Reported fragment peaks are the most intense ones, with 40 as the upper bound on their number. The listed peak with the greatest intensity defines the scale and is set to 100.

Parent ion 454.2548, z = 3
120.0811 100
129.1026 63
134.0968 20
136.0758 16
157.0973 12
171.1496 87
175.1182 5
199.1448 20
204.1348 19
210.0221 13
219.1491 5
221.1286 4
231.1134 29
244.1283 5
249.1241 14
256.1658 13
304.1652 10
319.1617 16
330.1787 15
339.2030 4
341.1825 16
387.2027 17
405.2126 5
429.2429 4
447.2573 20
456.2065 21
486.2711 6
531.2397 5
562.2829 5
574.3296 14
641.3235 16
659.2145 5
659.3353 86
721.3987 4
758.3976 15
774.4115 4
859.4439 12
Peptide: VVGVFTVPDKDGK
Confidence in the match: 0.99
Molecular formula: C62H101N15O19
Cleavages seen: 9 of 12
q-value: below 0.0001
Residues the ladder does not order: V4-F5, G12-K13
Assignments: 120.0811 is immonium F | 129.1026 is y1-H2O | 157.0973 is internal VG | 171.1496 is a2 | 199.1448 is b2 | 204.1348 is y2 | 221.1286 is internal FT-CO | 231.1134 is internal FT-H2O | 244.1283 is internal DK | 249.1241 is internal FT | 256.1658 is b3 | 304.1652 is internal GVF | 319.1617 is y3 | 341.1825 is internal PDK | 405.2126 is internal GVFT | 429.2429 is y4-H2O | 447.2573 is y4 | 456.2065 is internal PDKD | 562.2829 is y5 | 641.3235 is y6-H2O | 659.3353 is y6 | 758.3976 is y7 | 859.4439 is y8

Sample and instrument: Digest: trypsin. These spectra were measured on Q Exactive.